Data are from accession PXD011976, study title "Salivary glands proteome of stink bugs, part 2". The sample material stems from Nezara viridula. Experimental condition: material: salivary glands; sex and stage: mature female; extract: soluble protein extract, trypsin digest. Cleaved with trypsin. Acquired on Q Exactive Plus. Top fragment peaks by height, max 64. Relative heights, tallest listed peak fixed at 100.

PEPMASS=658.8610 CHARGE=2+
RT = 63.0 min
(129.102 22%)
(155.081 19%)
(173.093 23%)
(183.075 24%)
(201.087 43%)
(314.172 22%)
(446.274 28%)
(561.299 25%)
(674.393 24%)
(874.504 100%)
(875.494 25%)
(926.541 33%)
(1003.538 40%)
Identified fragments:
y1-H2O: 129.102
a2: 173.093
b2-H2O: 183.075
b2: 201.087
b3: 314.172
y3: 446.274
y4: 561.299
y5: 674.393
y7: 874.504
y8: 1003.538
Call: EALESLLDWLK
Reliability: 0.99
Mods: none; Molecular formula: C61H97N13O19; Monoisotopic mass: 1315.7024 Da; Mass error: +3.9 ppm; Matched intensity: 82%; Cleavages seen: 6 of 10; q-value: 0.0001; Protein: Microtubule-actin cross-linking factor 1 (NEZAVI_LOCUS4023, A0A9P0GZD7); Organism: Nezara viridula; Measured neutral mass: 1315.707 Da